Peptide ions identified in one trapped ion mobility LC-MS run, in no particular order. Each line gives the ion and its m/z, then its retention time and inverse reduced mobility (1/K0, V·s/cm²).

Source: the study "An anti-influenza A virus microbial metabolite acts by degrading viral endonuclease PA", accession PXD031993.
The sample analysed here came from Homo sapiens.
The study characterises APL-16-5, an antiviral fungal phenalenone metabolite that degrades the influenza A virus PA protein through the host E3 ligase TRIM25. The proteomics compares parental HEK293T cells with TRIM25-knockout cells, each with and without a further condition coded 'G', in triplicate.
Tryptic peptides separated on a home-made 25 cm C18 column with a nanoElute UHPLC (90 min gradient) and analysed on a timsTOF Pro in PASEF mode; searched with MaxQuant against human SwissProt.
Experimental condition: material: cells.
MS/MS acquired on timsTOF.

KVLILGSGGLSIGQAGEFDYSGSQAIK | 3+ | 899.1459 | 65.3 min | 1.007
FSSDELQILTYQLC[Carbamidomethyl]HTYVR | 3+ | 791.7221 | 79.6 min | 1.015
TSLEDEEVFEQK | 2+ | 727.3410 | 35.4 min | 1.007
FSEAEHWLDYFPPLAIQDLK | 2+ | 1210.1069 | 85.0 min | 1.315
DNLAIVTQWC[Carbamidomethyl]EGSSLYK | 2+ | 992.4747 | 69.5 min | 1.177
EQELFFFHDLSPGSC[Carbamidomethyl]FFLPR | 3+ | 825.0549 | 84.7 min | 0.945
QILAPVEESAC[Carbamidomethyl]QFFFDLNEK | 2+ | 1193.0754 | 85.3 min | 1.283
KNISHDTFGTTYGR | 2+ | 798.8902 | 12.2 min | 1.045
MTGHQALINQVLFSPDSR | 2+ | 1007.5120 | 53.7 min | 1.185
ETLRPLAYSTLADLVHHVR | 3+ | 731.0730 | 63.1 min | 1.027
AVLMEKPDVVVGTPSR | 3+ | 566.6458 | 37.5 min | 0.866
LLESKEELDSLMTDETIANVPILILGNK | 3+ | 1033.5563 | 86.4 min | 1.066
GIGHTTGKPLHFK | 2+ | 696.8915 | 8.8 min | 1.020
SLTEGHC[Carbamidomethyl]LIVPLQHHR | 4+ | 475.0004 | 28.1 min | 0.777
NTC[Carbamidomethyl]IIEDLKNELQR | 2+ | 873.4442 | 57.7 min | 1.148
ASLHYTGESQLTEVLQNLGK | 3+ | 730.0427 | 68.8 min | 0.921
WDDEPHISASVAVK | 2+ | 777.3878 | 36.1 min | 1.046
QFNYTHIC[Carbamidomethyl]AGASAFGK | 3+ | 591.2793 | 39.9 min | 0.861
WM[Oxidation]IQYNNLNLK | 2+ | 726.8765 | 54.2 min | 1.017
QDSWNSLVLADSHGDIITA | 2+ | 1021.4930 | 70.9 min | 1.204
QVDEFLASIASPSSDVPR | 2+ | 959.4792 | 66.0 min | 1.154
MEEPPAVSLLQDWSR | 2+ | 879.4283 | 80.5 min | 1.075
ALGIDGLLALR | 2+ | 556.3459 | 76.0 min | 0.917
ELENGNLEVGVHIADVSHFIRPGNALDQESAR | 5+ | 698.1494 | 65.1 min | 0.971
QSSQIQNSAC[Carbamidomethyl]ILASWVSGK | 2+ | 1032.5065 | 74.6 min | 1.193
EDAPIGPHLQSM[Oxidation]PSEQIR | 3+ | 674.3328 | 30.8 min | 0.882
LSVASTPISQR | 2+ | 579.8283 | 27.0 min | 0.919
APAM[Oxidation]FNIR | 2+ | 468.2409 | 25.8 min | 0.832
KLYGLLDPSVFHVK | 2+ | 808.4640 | 59.8 min | 1.104
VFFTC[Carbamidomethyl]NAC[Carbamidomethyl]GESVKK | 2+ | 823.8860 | 25.0 min | 1.094
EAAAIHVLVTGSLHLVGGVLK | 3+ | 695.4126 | 77.5 min | 0.940
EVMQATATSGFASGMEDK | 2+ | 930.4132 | 38.0 min | 1.136
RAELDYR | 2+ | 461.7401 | 9.4 min | 0.830
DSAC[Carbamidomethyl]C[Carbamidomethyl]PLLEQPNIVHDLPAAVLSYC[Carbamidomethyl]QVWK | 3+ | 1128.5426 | 85.6 min | 1.100
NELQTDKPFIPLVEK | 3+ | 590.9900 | 52.1 min | 0.881
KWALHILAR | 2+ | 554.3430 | 34.8 min | 0.928
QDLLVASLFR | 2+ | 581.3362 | 75.0 min | 0.904
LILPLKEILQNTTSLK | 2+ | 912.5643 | 79.2 min | 1.202
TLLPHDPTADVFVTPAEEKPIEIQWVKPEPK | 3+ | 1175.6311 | 66.4 min | 1.208
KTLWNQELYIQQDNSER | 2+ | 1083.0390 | 43.0 min | 1.210
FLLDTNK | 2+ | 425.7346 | 32.1 min | 0.775
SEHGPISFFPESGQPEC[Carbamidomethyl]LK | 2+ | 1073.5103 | 51.9 min | 1.203
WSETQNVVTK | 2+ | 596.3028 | 18.9 min | 0.917
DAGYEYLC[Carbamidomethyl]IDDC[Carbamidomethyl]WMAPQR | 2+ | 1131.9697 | 72.6 min | 1.231
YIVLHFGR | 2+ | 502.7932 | 41.4 min | 0.874
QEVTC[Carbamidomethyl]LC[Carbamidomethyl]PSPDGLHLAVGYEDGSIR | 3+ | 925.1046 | 59.7 min | 1.003
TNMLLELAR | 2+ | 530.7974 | 56.5 min | 0.873
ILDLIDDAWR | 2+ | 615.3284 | 72.3 min | 0.920
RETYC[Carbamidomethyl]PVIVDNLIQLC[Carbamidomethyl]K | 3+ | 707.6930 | 66.0 min | 0.854
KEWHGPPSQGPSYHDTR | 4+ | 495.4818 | 8.7 min | 0.835
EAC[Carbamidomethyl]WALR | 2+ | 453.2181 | 29.6 min | 0.791
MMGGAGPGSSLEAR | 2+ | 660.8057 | 23.8 min | 0.964
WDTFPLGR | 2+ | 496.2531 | 52.0 min | 0.835